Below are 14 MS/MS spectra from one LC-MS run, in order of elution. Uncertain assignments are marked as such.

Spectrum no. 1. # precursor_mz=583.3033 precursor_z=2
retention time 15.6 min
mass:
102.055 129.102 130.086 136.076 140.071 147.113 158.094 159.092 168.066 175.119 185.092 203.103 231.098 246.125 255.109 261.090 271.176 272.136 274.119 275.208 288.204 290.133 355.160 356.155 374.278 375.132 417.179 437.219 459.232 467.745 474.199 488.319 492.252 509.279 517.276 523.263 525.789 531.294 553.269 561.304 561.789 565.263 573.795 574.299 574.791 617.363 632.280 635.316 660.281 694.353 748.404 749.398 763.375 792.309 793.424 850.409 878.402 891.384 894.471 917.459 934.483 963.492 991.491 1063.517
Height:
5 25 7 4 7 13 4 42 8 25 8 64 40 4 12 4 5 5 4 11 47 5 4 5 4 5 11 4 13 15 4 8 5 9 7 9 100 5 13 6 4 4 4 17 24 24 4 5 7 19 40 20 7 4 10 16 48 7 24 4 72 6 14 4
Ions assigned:
| m/z | ion |
|---|---|
| 102.055 | immonium E |
| 136.076 | immonium Y |
| 158.094 | y1-17 |
| 175.119 | y1 |
| 255.109 | b2-17 |
| 271.176 | y2-17 |
| 272.136 | b2 |
| 288.204 | y2 |
| 356.155 | b3-17 |
| 517.276 | y8-17^2 |
| 525.789 | y8^2 |
| 531.294 | y4 |
| 574.299 | precursor-18^2 |
| 574.791 | precursor-17^2 |
| 635.316 | b5 |
| 694.353 | y5 |
| 793.424 | y6 |
| 850.409 | a7 |
| 878.402 | b7 |
| 894.471 | y7 |
| 963.492 | a8 |
| 991.491 | b8 |
Suggested sequence: DRTVYNELR
Probability: 99%

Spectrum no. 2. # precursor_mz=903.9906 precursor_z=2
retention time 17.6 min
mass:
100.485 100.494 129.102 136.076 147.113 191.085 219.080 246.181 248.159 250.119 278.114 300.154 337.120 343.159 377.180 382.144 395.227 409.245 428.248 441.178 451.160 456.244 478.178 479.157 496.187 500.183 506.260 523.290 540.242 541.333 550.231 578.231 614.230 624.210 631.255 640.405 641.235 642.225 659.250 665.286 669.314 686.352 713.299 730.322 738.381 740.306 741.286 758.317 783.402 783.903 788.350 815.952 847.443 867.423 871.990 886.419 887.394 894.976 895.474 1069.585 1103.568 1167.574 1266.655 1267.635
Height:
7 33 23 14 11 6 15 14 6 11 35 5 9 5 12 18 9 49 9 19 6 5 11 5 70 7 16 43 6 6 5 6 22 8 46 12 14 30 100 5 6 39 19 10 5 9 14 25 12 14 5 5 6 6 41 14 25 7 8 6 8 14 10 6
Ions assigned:
| m/z | ion |
|---|---|
| 129.102 | y1-18 |
| 147.113 | y1 |
| 248.159 | y2 |
| 395.227 | y3 |
| 428.248 | b4 |
| 541.333 | b5 |
| 640.405 | b6 |
| 738.381 | y6 |
| 783.402 | y14^2 |
| 783.903 | y14^2 iso1 |
| 847.443 | y15^2 |
| 867.423 | y7 |
| 871.990 | precursor-64^2 |
| 894.976 | precursor-18^2 |
| 895.474 | precursor-17^2 |
| 1069.585 | b10 |
| 1103.568 | y10-64 |
| 1167.574 | y10 |
| 1266.655 | y11 |
Suggested sequence: IKGEIVGKDEPM[Oxidation]VFTK
Probability: 90%

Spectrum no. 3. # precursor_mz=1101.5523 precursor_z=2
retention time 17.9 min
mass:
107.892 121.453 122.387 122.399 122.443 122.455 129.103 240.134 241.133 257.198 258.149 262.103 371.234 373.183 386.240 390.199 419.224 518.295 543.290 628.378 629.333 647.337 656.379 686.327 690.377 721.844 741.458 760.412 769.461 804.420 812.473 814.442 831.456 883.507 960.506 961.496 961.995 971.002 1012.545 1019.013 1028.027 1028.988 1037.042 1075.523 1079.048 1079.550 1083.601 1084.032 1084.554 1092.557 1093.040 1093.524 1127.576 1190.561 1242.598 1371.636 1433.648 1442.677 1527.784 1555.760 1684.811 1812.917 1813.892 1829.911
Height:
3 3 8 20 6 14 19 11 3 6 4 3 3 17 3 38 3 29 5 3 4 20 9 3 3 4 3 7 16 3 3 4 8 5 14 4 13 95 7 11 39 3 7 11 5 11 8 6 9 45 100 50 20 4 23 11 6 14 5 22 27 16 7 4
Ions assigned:
| m/z | ion |
|---|---|
| 241.133 | b2-17 |
| 257.198 | int. KK |
| 262.103 | y2 |
| 373.183 | b3 |
| 386.240 | int. EKK |
| 390.199 | y3 |
| 518.295 | y4 |
| 543.290 | b5 |
| 628.378 | a6 |
| 629.333 | y5-18 |
| 647.337 | y5 |
| 656.379 | b6 |
| 686.327 | b12^2 |
| 721.844 | b13^2 |
| 760.412 | y6 |
| 769.461 | b7 |
| 814.442 | y7-17 |
| 831.456 | y7 |
| 883.507 | b8 |
| 960.506 | y8 |
| 961.995 | b17-18^2 |
| 971.002 | b17^2 |
| 1012.545 | b9 |
| 1019.013 | b18-18^2 |
| 1028.027 | b18^2 |
| 1075.523 | y9 |
| 1092.557 | precursor-18^2 |
| 1093.040 | precursor-17^2 |
| 1127.576 | b10 |
| 1190.561 | y10 |
| 1242.598 | b11 |
| 1371.636 | b12 |
| 1433.648 | y12 |
| 1442.677 | b13 |
| 1555.760 | b14 |
| 1684.811 | b15 |
| 1812.917 | b16 |
| 1829.911 | y16 |
Suggested sequence: TRDGIIINEDDEAIEKKNE
Probability: 99%

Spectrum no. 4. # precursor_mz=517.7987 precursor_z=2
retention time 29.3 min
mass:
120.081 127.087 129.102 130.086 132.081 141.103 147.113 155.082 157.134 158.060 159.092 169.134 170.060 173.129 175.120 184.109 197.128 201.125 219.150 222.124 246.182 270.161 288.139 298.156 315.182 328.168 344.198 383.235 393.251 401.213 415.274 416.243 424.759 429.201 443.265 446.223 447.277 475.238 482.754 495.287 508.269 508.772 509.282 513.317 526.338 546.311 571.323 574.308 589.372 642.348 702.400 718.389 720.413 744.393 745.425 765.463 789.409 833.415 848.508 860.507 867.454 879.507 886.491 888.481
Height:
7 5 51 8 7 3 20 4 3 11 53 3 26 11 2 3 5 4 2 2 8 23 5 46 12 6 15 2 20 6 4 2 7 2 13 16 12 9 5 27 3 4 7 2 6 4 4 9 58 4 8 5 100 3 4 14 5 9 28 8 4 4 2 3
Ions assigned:
| m/z | ion |
|---|---|
| 120.081 | immonium F |
| 129.102 | y1-18 |
| 130.086 | y1-17 |
| 147.113 | y1 |
| 159.092 | immonium W |
| 169.134 | int. PV-28 |
| 197.128 | int. PV |
| 246.182 | y2 |
| 298.156 | b2-17 |
| 315.182 | b2 |
| 328.168 | int. MPV |
| 344.198 | int. PVF |
| 393.251 | y3 |
| 416.243 | y7-17^2 |
| 424.759 | y7^2 |
| 429.201 | b3-17 |
| 443.265 | int. PVFV |
| 446.223 | b3 |
| 475.238 | int. MPVF |
| 509.282 | precursor-17^2 |
| 589.372 | y5 |
| 642.348 | b5 |
| 720.413 | y6 |
| 789.409 | b6 |
| 848.508 | y7 |
| 888.481 | b7 |
Suggested sequence: WKMPVFVK
Probability: 99%
Likely also present: SLDFGIPER/2 at m/z 517.27, with y1 175.120, b2 201.125, y3 401.213, y5 571.323, y6 718.389, y7 833.415

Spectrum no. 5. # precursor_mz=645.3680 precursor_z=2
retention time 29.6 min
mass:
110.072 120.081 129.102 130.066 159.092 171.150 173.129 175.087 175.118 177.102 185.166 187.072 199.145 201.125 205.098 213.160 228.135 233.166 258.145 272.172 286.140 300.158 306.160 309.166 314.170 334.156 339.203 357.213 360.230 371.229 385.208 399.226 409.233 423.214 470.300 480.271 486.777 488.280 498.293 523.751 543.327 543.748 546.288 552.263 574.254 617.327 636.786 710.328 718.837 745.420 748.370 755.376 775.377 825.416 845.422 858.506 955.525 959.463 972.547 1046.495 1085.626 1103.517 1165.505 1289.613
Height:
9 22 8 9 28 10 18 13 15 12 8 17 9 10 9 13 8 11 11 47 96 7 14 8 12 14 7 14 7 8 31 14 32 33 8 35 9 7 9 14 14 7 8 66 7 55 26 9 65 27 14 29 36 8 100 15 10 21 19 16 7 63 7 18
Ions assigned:
| m/z | ion |
|---|---|
| 120.081 | immonium F |
| 175.118 | y1 |
| 177.102 | a2 |
| 205.098 | b2 |
| 300.158 | y5-18^2 |
| 309.166 | y5^2 |
| 486.777 | y8^2 |
| 488.280 | y4 |
| 543.327 | y9^2 |
| 617.327 | y5 |
| 745.420 | y6 |
| 858.506 | y7 |
| 955.525 | y8-17 |
| 972.547 | y8 |
| 1085.626 | y9 |
Suggested sequence: GFLNLKEVVDR
Probability: 99%
Likely also present: ADVVLFWGSNPMHAHPR/3 at m/z 645.32, with b2 187.072, y2 272.172, b3 286.140, b4 385.208, y3 409.233, y4 480.271, b5 498.293, y6 748.370, y7 845.422, y8 959.463, y9 1046.495, y10 1103.517

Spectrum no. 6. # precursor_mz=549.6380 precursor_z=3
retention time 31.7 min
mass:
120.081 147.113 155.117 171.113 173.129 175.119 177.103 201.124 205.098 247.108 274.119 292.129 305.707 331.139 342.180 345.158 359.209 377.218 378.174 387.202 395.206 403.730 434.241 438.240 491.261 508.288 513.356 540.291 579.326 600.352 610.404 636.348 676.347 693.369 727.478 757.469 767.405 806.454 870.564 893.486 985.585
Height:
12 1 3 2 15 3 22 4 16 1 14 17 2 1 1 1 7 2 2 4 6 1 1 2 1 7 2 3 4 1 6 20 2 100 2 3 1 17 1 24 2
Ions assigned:
| m/z | ion |
|---|---|
| 120.081 | immonium F |
| 171.113 | b2 |
| 175.119 | y1 |
| 305.707 | y5^2 |
| 513.356 | y4 |
| 600.352 | y10^2 |
| 610.404 | y5 |
| 757.469 | y6 |
| 767.405 | y13^2 |
| 870.564 | y7 |
| 985.585 | y8 |
Suggested sequence: LGNYDVDIFPPIKR
Probability: 90%
Likely also present: GFSIGGALGYR/2 at m/z 549.29, with b2 205.098, b3 292.129, y3 395.206, y4 508.288, y5 579.326, y6 636.348, y7 693.369, y8 806.454, y9 893.486

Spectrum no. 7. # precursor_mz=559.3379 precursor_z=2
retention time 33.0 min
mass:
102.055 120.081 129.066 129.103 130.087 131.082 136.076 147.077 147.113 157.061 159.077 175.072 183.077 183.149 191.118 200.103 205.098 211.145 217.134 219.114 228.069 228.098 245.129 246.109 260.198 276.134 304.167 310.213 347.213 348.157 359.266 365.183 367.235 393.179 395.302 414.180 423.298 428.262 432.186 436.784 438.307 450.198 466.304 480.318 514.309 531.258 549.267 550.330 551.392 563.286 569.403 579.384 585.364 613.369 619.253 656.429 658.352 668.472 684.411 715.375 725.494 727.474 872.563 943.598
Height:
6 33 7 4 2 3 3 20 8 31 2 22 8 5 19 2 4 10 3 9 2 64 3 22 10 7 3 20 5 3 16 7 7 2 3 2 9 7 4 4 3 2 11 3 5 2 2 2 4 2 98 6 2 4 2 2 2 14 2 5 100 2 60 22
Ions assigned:
| m/z | ion |
|---|---|
| 120.081 | immonium F |
| 129.103 | y1-18 |
| 130.087 | y1-17 |
| 131.082 | int. SA-28 |
| 147.077 | a2 |
| 147.113 | y1 |
| 157.061 | b2-18 |
| 159.077 | int. SA |
| 175.072 | b2 |
| 183.149 | int. PI-28 |
| 191.118 | int. AF-28 |
| 205.098 | int. FG |
| 211.145 | int. PI |
| 219.114 | int. AF |
| 228.098 | b3-18 |
| 246.109 | b3 |
| 260.198 | y2 |
| 276.134 | int. AFG |
| 304.167 | int. FGV |
| 310.213 | int. VPI |
| 359.266 | y3 |
| 365.183 | a4 |
| 367.235 | int. GVPI |
| 393.179 | b4 |
| 423.298 | int. PIVL |
| 432.186 | b5-18 |
| 436.784 | y8^2 |
| 450.198 | b5 |
| 531.258 | b6-18 |
| 549.267 | b6 |
| 550.330 | precursor-18^2 |
| 569.403 | y5 |
| 668.472 | y6 |
| 725.494 | y7 |
| 872.563 | y8 |
| 943.598 | y9 |
Suggested sequence: SSAFGVPIVLK
Probability: 99%

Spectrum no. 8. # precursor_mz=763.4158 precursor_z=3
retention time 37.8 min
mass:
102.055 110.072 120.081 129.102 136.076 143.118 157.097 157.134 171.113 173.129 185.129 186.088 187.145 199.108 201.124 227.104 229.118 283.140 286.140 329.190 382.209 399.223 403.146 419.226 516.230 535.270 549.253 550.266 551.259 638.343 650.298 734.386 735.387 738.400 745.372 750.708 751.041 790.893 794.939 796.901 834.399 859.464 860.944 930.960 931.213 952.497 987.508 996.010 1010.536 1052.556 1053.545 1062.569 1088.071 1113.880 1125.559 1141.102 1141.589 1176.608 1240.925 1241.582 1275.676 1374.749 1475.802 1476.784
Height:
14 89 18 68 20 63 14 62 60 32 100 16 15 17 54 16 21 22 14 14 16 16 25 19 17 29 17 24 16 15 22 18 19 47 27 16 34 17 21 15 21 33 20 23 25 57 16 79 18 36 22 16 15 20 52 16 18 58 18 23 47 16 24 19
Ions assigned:
| m/z | ion |
|---|---|
| 102.055 | immonium E |
| 129.102 | y1-18 |
| 157.134 | a2 |
| 185.129 | b2 |
| 403.146 | int. SGEE |
| 419.226 | y4 |
| 550.266 | y5 |
| 638.343 | y12^2 |
| 734.386 | y7 |
| 738.400 | y14^2 |
| 794.939 | y15^2 |
| 859.464 | y16^2 |
| 952.497 | y18^2 |
| 987.508 | y19-17^2 |
| 996.010 | y19^2 |
| 1052.556 | y20^2 |
| 1062.569 | y10 |
| 1088.071 | y21^2 |
| 1176.608 | y11 |
| 1275.676 | y12 |
| 1374.749 | y13 |
| 1475.802 | y14 |
Suggested sequence: LALSGEEITVVNAEKAIMTGNK
Probability: 99%

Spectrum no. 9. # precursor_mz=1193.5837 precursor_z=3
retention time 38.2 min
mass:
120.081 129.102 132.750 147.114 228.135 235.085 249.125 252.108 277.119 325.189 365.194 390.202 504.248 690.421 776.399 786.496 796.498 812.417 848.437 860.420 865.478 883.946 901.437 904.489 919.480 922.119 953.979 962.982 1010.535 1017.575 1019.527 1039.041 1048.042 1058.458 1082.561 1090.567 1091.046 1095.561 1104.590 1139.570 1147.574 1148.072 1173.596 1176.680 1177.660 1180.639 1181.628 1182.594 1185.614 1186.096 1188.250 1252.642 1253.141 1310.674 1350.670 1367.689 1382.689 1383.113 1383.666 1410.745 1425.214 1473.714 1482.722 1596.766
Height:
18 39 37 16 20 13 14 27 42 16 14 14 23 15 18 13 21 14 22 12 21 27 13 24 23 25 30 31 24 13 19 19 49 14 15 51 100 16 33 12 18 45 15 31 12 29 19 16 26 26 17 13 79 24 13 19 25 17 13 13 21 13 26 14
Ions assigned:
| m/z | ion |
|---|---|
| 120.081 | immonium F |
| 129.102 | y1-18 |
| 147.114 | y1 |
| 249.125 | a2 |
| 277.119 | b2 |
| 390.202 | b3 |
| 504.248 | b4 |
| 776.399 | y8 |
| 904.489 | y9 |
| 1017.575 | y10 |
| 1058.458 | b9-17 |
| 1147.574 | y21^2 |
| 1148.072 | y21^2 iso1 |
| 1180.639 | y11 |
| 1252.642 | y23^2 |
Suggested sequence: FEINLDDNNPINPSESEELEVYIKNQGTGTAK
Probability: 90%

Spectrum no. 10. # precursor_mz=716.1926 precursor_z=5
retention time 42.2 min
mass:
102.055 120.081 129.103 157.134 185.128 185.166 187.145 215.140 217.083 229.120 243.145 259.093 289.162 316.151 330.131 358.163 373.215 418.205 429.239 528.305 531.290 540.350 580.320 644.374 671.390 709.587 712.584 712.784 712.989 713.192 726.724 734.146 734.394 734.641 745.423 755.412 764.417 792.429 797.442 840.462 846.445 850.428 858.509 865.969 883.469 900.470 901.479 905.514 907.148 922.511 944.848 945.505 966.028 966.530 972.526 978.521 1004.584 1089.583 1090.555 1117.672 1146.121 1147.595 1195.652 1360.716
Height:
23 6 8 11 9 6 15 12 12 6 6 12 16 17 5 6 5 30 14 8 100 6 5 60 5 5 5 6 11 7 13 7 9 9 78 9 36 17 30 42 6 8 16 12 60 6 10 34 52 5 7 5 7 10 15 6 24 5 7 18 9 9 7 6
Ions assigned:
| m/z | ion |
|---|---|
| 102.055 | immonium E |
| 157.134 | a2 |
| 185.128 | b2 |
| 187.145 | int. TL-28 |
| 215.140 | int. TL |
| 229.120 | int. VE |
| 243.145 | int. NK |
| 259.093 | int. EE |
| 289.162 | y2 |
| 330.131 | int. EEA |
| 358.163 | int. VEE |
| 373.215 | y6^2 |
| 418.205 | y3 |
| 531.290 | y4 |
| 540.350 | b5 |
| 644.374 | y5 |
| 671.390 | b6 |
| 712.584 | precursor-18^5 |
| 712.784 | precursor-17^5 |
| 712.989 | precursor-17^5 iso1 |
| 713.192 | precursor-17^5 iso2 |
| 726.724 | b20^3 |
| 745.423 | y6 |
| 764.417 | b21^3 |
| 797.442 | b22^3 |
| 840.462 | b23^3 |
| 858.509 | y7 |
| 883.469 | b24^3 |
| 907.148 | b25^3 |
| 944.848 | b26^3 |
| 966.530 | b9-18 |
| 978.521 | b27^3 |
| 1089.583 | b20^2 |
| 1146.121 | b21^2 |
| 1195.652 | b22^2 |
Suggested sequence: LANKLMANQNNTGKKHETLAIVEEALTIIENR
Probability: 90%

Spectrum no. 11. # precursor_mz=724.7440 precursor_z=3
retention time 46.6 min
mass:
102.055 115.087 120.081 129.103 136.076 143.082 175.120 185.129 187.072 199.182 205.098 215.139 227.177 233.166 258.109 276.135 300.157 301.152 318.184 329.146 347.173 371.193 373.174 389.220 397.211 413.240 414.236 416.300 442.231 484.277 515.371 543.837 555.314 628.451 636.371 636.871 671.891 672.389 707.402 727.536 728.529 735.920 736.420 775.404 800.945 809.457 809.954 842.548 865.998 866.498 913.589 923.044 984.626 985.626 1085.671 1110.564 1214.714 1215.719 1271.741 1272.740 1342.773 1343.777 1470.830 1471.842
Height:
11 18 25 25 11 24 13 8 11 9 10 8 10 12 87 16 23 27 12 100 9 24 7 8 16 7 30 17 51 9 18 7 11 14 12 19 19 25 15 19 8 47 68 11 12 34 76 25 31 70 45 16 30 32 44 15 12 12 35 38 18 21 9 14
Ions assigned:
| m/z | ion |
|---|---|
| 102.055 | immonium E |
| 115.087 | a2 |
| 120.081 | immonium F |
| 143.082 | b2 |
| 175.120 | y1 |
| 185.129 | int. AI |
| 187.072 | int. AD |
| 199.182 | int. IL-28 |
| 205.098 | int. FG |
| 227.177 | int. IL |
| 258.109 | b3 |
| 276.135 | int. FGA |
| 300.157 | int. DAI |
| 301.152 | a4 |
| 318.184 | int. LFG |
| 329.146 | b4 |
| 347.173 | int. FGAA |
| 371.193 | int. ADAI |
| 373.174 | int. ETAA |
| 389.220 | int. LFGA |
| 413.240 | int. DAIL |
| 414.236 | a5 |
| 416.300 | y3 |
| 442.231 | b5 |
| 515.371 | y4 |
| 555.314 | b6 |
| 628.451 | y5 |
| 636.371 | y12^2 |
| 671.891 | y13^2 |
| 672.389 | y13^2 iso1 |
| 707.402 | y14^2 |
| 735.920 | y15^2 |
| 736.420 | y15^2 iso1 |
| 800.945 | y16-17^2 |
| 809.457 | y16^2 |
| 842.548 | y7 |
| 865.998 | y17^2 |
| 913.589 | y8 |
| 984.626 | y9 |
| 985.626 | y9 iso1 |
| 1085.671 | y10 |
| 1214.714 | y11 |
| 1215.719 | y11 iso1 |
| 1271.741 | y12 |
| 1272.740 | y12 iso1 |
| 1342.773 | y13 |
| 1343.777 | y13 iso1 |
| 1470.830 | y15 |
| 1471.842 | y15 iso1 |
Suggested sequence: AADAILFGAAGETAADVIVKLR
Probability: 99%

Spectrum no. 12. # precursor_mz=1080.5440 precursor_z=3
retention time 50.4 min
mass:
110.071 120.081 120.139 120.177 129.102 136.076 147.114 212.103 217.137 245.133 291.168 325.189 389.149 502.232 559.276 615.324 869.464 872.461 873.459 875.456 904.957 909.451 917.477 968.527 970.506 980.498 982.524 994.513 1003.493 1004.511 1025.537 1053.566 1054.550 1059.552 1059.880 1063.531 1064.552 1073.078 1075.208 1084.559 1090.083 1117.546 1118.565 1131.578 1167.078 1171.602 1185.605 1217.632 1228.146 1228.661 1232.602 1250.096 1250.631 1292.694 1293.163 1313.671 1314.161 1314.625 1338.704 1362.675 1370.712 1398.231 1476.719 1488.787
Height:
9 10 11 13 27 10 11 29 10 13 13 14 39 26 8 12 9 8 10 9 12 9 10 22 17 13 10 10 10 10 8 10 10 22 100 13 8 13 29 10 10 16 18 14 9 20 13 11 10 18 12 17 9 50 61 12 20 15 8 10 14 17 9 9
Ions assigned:
| m/z | ion |
|---|---|
| 110.071 | immonium H |
| 120.081 | immonium F |
| 129.102 | y1-18 |
| 147.114 | y1 |
| 291.168 | y3 |
| 389.149 | b3 |
| 502.232 | b4 |
| 559.276 | y11^2 |
| 615.324 | b5 |
| 872.461 | b7 |
| 909.451 | y9 |
| 980.498 | y10 |
| 1003.493 | b8 |
| 1117.546 | y11 |
| 1185.605 | b10-17 |
| 1313.671 | b11-18 |
| 1314.625 | b11-17 |
Suggested sequence: MEQIIKEMAKETPFAEFVHAMLM[Oxidation]GGLGSK
Probability: 60%
Runners-up: MEQIIKEMAKETPFAEFVHAM[Oxidation]LMGGLGSK (prob. 30%)
Too few site-determining ions to place the modification firmly.

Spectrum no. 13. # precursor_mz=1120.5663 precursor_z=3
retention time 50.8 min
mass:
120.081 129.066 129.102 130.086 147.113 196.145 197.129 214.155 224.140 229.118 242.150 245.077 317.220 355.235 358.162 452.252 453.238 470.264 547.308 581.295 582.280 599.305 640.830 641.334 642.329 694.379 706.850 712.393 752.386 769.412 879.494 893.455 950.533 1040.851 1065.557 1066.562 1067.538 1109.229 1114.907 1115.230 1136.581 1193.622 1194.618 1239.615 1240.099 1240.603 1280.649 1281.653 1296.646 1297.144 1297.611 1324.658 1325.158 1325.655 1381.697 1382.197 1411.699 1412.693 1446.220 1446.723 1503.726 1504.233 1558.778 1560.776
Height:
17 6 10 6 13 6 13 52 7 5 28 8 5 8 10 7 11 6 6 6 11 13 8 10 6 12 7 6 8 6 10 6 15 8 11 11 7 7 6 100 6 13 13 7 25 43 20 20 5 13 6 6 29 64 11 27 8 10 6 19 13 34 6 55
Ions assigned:
| m/z | ion |
|---|---|
| 120.081 | immonium F |
| 129.102 | y1-18 |
| 130.086 | y1-17 |
| 147.113 | y1 |
| 214.155 | a2 |
| 224.140 | b2-18 |
| 242.150 | b2 |
| 317.220 | y3 |
| 355.235 | b3 |
| 358.162 | int. LDE |
| 452.252 | b4-18 |
| 453.238 | b4-17 |
| 470.264 | b4 |
| 547.308 | y5 |
| 581.295 | b5-18 |
| 582.280 | b5-17 |
| 599.305 | b5 |
| 640.830 | y13^2 |
| 641.334 | y13^2 iso1 |
| 694.379 | y6 |
| 712.393 | b6 |
| 752.386 | b7-17 |
| 769.412 | b7 |
| 879.494 | y8 |
| 950.533 | y9 |
| 1065.557 | y10 |
| 1066.562 | y10 iso1 |
| 1193.622 | y12 |
| 1194.618 | y12 iso1 |
| 1280.649 | y13 |
| 1281.653 | y13 iso1 |
| 1324.658 | y25^2 |
| 1325.158 | b25-17^2 |
| 1325.655 | b25-17^2 iso1 |
| 1411.699 | y14 |
| 1412.693 | y14 iso1 |
| 1558.778 | y15 |
Suggested sequence: QILDELGIGGERLEMFFMSGADAGKFTEAVK
Probability: 99%

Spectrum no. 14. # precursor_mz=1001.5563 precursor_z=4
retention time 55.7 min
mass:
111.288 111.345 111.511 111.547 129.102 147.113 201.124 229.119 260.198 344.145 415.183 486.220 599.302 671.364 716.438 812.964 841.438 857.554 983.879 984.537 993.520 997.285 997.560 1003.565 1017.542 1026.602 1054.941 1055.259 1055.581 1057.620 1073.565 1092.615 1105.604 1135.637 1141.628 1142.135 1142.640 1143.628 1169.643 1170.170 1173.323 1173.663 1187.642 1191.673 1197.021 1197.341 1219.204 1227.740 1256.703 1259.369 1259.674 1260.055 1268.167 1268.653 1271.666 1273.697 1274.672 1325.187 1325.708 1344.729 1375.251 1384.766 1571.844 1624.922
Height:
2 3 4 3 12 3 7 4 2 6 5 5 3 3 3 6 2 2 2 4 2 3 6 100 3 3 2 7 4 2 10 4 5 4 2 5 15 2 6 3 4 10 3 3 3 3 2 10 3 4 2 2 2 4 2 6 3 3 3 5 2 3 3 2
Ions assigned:
| m/z | ion |
|---|---|
| 129.102 | y1-18 |
| 147.113 | y1 |
| 201.124 | a2 |
| 229.119 | b2 |
| 344.145 | b3 |
| 415.183 | b4 |
| 486.220 | b5 |
| 599.302 | b6 |
| 716.438 | y7 |
| 841.438 | b8 |
| 997.285 | precursor-17^4 |
| 1054.941 | y30^3 |
| 1055.581 | b10 |
| 1092.615 | y31^3 |
| 1135.637 | y32^3 |
| 1142.640 | y22^2 |
| 1173.323 | y33^3 |
| 1173.663 | y33^3 iso1 |
| 1197.021 | y34^3 |
| 1227.740 | y12 |
| 1268.167 | b24^2 |
Suggested sequence: DLDAALEILTHLDGELEKASTVAEIKPTTLVAAQSLVK
Probability: 90%

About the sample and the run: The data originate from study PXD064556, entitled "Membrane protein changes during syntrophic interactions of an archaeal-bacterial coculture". The study's record names Nitratidesulfovibrio vulgaris str. Hildenborough and Methanococcus maripaludis S2. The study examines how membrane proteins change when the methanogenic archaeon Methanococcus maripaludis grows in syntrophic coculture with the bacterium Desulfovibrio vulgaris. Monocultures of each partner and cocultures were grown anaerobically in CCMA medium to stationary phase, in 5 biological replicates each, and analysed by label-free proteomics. Conditions of this sample: treatment: monoculture; material: whole cells; medium: CCMA medium, anaerobic, 37 °C; time: stationary phase. The protein sample was treated with trypsin for digestion. How were the spectra acquired? On Orbitrap Exploris 480, using HCD.